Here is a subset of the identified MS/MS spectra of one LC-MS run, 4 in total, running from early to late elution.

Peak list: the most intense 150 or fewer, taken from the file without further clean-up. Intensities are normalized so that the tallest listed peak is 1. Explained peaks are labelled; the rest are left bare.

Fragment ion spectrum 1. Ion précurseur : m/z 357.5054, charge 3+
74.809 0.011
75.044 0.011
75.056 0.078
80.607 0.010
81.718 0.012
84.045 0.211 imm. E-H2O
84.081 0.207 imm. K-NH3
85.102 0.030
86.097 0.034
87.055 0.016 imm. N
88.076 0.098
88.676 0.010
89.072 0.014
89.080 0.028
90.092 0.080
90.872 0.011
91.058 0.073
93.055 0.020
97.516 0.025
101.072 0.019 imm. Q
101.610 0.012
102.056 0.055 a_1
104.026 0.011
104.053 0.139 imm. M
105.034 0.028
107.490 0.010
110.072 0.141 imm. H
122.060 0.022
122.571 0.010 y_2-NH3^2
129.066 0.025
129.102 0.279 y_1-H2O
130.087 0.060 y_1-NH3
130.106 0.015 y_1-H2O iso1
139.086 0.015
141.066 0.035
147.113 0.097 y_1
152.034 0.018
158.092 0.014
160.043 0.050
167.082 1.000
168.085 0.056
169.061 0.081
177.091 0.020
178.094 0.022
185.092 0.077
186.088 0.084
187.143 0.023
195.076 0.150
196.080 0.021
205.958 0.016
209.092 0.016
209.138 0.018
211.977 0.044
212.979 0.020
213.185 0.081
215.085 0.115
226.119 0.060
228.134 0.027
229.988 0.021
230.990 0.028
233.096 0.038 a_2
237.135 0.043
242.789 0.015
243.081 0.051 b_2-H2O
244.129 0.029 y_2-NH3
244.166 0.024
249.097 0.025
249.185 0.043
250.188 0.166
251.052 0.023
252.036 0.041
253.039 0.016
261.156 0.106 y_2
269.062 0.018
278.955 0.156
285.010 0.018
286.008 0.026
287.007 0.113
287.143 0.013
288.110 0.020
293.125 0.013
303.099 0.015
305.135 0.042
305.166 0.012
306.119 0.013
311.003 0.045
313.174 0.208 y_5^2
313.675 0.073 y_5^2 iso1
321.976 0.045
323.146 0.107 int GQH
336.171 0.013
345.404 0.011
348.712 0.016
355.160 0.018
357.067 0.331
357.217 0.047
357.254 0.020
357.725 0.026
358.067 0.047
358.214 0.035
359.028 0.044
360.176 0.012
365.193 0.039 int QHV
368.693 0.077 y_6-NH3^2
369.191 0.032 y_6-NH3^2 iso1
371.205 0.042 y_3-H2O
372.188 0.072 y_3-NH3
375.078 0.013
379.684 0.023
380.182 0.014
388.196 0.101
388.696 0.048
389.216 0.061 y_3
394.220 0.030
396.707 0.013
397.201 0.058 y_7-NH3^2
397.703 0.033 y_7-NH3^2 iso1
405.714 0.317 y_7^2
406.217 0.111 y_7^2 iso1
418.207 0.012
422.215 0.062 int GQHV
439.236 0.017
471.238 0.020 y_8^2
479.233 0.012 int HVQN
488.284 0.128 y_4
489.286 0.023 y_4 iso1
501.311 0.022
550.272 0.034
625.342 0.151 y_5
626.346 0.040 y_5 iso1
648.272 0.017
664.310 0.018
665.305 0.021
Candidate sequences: {"EMGQHVQNK": 0.99}
Mods: none
Monoisotopic mass: 1069.4975 Da
Precursor error: -2.9 ppm
Backbone bonds with an ion: 7 of 8

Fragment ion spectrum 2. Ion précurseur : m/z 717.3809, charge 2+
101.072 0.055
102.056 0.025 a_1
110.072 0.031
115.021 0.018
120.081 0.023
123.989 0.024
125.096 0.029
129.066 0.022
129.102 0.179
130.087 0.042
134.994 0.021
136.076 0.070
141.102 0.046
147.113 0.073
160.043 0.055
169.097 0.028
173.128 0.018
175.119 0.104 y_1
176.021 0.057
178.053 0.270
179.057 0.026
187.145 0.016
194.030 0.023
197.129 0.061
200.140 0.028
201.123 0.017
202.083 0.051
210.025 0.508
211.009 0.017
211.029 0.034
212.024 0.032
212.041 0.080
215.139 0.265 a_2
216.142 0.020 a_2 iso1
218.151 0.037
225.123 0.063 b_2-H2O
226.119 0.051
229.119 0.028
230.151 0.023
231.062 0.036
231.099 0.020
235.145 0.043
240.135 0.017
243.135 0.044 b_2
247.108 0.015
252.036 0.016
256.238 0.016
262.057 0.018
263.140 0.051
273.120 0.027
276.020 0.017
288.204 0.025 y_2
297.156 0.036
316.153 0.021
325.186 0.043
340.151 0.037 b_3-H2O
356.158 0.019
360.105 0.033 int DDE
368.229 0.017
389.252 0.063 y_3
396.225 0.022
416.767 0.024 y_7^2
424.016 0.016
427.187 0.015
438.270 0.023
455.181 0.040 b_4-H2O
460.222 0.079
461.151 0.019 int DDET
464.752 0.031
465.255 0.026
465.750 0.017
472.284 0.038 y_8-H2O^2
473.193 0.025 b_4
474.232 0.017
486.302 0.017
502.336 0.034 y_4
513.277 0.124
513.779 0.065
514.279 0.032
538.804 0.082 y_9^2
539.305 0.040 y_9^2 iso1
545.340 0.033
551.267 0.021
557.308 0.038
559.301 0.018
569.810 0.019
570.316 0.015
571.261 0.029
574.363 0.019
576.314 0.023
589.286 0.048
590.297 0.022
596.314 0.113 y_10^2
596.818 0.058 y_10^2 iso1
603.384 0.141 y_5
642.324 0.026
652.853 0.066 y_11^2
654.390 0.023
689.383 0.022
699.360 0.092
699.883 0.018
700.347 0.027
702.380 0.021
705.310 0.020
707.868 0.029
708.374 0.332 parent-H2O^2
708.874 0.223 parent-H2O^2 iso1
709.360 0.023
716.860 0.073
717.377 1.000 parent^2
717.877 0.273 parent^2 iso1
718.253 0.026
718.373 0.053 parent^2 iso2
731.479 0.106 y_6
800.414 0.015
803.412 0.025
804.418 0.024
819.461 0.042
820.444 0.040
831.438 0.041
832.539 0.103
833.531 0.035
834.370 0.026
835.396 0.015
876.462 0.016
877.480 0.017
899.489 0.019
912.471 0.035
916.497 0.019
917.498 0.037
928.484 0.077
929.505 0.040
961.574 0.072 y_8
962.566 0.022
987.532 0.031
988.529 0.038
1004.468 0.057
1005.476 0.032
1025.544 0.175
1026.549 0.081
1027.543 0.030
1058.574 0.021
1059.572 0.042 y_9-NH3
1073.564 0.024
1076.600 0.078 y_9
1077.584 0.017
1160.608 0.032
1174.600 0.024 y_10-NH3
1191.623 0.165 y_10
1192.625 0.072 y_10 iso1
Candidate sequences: {"EIDDETKTLTLR": 0.99}
Mods: none
Monoisotopic mass: 1432.7409 Da
Precursor error: +4.4 ppm
Backbone bonds with an ion: 11 of 11

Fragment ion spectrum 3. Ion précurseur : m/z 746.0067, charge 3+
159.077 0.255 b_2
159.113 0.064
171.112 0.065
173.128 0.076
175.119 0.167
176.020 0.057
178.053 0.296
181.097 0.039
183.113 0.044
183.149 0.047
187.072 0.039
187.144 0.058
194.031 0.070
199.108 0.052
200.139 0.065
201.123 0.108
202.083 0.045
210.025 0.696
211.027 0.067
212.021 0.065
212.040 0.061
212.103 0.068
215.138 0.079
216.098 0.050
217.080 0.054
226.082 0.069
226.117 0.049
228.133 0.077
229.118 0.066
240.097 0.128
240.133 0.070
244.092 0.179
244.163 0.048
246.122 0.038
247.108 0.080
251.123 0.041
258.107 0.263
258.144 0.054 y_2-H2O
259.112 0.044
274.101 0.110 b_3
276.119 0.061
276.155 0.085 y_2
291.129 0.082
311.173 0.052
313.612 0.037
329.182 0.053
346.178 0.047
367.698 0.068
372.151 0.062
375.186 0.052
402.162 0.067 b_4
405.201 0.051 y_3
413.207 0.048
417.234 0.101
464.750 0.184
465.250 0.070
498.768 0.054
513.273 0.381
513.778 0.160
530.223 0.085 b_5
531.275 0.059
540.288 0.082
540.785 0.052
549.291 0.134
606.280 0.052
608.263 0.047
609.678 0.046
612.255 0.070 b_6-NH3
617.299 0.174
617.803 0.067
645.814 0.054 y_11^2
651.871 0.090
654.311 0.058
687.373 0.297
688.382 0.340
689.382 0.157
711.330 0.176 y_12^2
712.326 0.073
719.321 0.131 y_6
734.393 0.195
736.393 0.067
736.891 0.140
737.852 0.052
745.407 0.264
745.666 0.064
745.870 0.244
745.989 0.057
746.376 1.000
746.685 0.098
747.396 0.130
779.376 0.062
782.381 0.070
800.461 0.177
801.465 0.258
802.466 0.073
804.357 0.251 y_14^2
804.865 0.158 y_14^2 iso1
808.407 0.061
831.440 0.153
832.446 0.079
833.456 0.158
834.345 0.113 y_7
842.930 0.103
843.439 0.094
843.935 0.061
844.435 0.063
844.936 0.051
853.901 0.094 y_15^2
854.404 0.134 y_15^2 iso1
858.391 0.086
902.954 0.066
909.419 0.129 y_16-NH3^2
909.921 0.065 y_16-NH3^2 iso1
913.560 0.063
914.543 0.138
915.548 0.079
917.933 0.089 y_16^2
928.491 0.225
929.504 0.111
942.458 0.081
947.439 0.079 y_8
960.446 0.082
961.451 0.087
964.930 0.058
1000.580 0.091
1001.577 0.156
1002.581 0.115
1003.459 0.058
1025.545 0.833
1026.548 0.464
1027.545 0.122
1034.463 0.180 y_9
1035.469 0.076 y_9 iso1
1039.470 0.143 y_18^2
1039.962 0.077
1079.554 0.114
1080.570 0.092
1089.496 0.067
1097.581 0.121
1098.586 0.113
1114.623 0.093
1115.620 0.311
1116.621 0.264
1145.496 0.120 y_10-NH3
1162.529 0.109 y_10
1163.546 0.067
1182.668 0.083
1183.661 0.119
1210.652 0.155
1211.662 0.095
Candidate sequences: {"SADQQVADMKQSLDNAEEEK": 0.99}
Mods: none
Monoisotopic mass: 2234.9961 Da
Precursor error: +1.0 ppm
Backbone bonds with an ion: 14 of 19

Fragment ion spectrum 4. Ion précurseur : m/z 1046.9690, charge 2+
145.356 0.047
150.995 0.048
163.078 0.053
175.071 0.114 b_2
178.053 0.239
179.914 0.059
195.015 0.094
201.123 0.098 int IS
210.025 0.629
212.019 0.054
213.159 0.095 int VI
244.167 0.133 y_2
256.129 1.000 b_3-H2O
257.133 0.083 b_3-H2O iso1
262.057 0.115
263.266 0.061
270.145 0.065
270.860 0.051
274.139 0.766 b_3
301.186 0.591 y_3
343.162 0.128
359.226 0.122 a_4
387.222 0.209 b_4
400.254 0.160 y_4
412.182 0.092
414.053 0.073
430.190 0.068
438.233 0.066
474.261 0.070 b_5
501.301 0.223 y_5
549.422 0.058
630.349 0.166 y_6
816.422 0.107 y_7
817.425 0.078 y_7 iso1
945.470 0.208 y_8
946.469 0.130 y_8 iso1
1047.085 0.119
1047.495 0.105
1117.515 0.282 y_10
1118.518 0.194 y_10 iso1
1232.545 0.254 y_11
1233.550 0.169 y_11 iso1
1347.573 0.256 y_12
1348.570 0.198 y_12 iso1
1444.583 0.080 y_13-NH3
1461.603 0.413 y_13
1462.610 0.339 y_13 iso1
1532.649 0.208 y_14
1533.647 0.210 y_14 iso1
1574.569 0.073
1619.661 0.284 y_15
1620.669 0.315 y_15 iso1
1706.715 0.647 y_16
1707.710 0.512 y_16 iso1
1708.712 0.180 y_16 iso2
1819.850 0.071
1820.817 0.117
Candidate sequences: {"SSVISSANDDGDEWETVGPK": 0.99}
Mods: none
Monoisotopic mass: 2091.9233 Da
Precursor error: +0.1 ppm
Backbone bonds with an ion: 16 of 19

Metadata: Organism: Arabidopsis thaliana. Sample details: material: seedlings, GFP immunoprecipitate. The proteins underwent trypsin digestion. MS/MS acquired on Q Exactive Plus.